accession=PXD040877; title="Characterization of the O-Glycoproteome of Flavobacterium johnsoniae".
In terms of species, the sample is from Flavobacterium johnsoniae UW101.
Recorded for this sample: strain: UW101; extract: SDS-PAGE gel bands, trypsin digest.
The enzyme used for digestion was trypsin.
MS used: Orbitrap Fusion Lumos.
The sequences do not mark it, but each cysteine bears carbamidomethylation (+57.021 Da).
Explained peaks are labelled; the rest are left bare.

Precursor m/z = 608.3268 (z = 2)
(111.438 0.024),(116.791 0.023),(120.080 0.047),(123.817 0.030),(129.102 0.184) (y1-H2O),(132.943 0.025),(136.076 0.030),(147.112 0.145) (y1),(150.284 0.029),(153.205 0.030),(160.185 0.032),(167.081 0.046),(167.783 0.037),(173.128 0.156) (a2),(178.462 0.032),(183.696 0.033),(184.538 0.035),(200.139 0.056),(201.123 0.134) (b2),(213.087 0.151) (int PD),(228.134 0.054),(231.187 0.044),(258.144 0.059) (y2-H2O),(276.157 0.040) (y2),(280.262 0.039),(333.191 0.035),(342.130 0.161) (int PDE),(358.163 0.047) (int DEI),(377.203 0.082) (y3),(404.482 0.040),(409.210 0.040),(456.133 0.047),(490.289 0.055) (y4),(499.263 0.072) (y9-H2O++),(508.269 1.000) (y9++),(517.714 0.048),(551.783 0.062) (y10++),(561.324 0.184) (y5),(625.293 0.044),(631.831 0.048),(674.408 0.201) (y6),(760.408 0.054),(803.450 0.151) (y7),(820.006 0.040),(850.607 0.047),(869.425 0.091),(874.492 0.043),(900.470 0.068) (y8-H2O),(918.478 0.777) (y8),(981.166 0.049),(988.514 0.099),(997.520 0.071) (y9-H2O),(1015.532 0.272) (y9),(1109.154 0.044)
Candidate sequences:
#1 LSPDEIALTEK | very strong, 99%
Modifications: none
Formula: C53H90N12O20
Precursor error: -0.3 ppm
Explained intensity: 74%
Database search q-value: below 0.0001
From protein: YD repeat protein (Fjoh_0606, A5FMC0)
Position in protein: 264-274
Species: Flavobacterium johnsoniae